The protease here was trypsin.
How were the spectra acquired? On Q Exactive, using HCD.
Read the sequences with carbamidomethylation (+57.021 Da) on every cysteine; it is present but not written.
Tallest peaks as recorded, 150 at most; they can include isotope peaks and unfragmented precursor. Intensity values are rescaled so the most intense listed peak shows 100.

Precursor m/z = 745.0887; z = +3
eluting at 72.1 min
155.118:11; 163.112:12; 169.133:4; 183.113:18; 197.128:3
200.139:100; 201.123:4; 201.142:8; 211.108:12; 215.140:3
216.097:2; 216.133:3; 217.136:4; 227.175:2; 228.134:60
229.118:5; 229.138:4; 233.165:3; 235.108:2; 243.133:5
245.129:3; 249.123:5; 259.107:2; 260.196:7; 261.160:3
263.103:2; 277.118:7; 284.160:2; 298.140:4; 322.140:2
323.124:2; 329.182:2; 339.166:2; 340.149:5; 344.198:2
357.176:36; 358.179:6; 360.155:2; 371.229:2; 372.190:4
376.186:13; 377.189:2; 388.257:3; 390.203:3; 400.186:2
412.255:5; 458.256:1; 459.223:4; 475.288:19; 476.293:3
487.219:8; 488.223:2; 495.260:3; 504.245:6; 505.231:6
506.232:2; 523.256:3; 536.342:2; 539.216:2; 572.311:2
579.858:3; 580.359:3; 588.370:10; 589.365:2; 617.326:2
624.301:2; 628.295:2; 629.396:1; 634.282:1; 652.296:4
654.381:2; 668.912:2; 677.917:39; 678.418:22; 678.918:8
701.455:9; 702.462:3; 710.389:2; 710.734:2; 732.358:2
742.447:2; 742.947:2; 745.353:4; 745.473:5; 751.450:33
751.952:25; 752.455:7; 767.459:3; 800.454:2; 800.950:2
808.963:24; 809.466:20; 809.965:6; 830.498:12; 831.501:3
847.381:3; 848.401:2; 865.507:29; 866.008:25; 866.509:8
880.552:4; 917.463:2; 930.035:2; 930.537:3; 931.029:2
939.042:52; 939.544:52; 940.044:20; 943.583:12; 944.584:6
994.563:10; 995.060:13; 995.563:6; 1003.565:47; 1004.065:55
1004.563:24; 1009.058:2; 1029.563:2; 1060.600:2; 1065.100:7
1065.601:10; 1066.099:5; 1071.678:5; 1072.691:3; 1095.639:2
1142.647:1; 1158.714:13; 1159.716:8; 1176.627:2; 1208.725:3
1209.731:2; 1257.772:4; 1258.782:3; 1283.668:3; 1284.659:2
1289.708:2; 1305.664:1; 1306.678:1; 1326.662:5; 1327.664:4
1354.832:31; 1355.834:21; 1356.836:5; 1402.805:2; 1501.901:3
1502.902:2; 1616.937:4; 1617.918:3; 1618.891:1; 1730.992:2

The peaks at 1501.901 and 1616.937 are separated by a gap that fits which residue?
gap=115.036; residue=aspartate (D); residue mass=115.027

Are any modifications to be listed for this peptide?
Modifications to report: none.

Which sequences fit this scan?
NLEFLDFPVSKLELISQLK
Match confidence: 0.99

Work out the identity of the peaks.
internal-PV-CO at 169.133, internal-IS-H2O at 183.113, internal-PV at 197.128, a2 at 200.139, internal-IS at 201.123, a2 13C at 201.142, b2-NH3 at 211.108, internal-LE-CO at 215.140, internal-SQ at 216.097, internal-SK at 216.133, internal-LI at 227.175, b2 at 228.134, internal-LD at 229.118, b2 13C at 229.138, internal-FL-CO at 233.165, internal-DF-CO at 235.108, internal-LE at 243.133, internal-FP at 245.129, internal-EF-CO at 249.123, internal-EF-H2O at 259.107, y2 at 260.196, internal-FL at 261.160, internal-DF at 263.103, internal-EF at 277.118, internal-PVS at 284.160, a3 at 329.182, b3-H2O at 339.166, b3-NH3 at 340.149, internal-FPV at 344.198, b3 at 357.176, b3 13C at 358.179, internal-DFP at 360.155, y3-NH3 at 371.229, internal-LEF-H2O at 372.190, internal-FLD at 376.186, internal-FLD 13C at 377.189, y3 at 388.257, internal-LEF at 390.203, internal-PVSK at 412.255, y4-NH3 at 458.256, internal-DFPV at 459.223, y4 at 475.288, y4 13C at 476.293, b4-NH3 at 487.219, b4-NH3 13C at 488.223, b4 at 504.245, internal-EFLD at 505.231, internal-EFLD 13C at 506.232, internal-FLDF at 523.256, y9^2 at 536.342, y10^2 at 579.858, y10^2 13C at 580.359, y5 at 588.370, b5 at 617.326, y11^2 at 629.396, internal-PVSKLE at 654.381, y12-H2O^2 at 668.912, y12^2 at 677.917, y12^2 13C at 678.418, y12^2 13C2 at 678.918, y6 at 701.455, y6 13C at 702.462, b6 at 732.358, y13-H2O^2 at 742.447, y13-H2O^2 13C at 742.947, y13^2 at 751.450, y13^2 13C at 751.952, y13^2 13C2 at 752.455, y14-NH3^2 at 800.454, y14-NH3^2 13C at 800.950, y14^2 at 808.963, y14^2 13C at 809.466, y14^2 13C2 at 809.965, y7 at 830.498, y7 13C at 831.501, y15^2 at 865.507, y15^2 13C at 866.008, y15^2 13C2 at 866.509, y16-H2O^2 at 930.035, y16-NH3^2 at 930.537, y16^2 at 939.042, y16^2 13C at 939.544, y16^2 13C2 at 940.044, y8 at 943.583, y8 13C at 944.584, y17-H2O^2 at 994.563, y17-H2O^2 13C at 995.060, y17-H2O^2 13C2 at 995.563, y17^2 at 1003.565, y17^2 13C at 1004.065, y17^2 13C2 at 1004.563, y9 at 1071.678, y10 at 1158.714, y10 13C at 1159.716, y11 at 1257.772, y11 13C at 1258.782, y12 at 1354.832, y12 13C at 1355.834, y12 13C2 at 1356.836, y13 at 1501.901, y13 13C at 1502.902, y14 at 1616.937

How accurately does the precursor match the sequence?
Theoretical m/z = 745.0875, thus error = +1.7 ppm.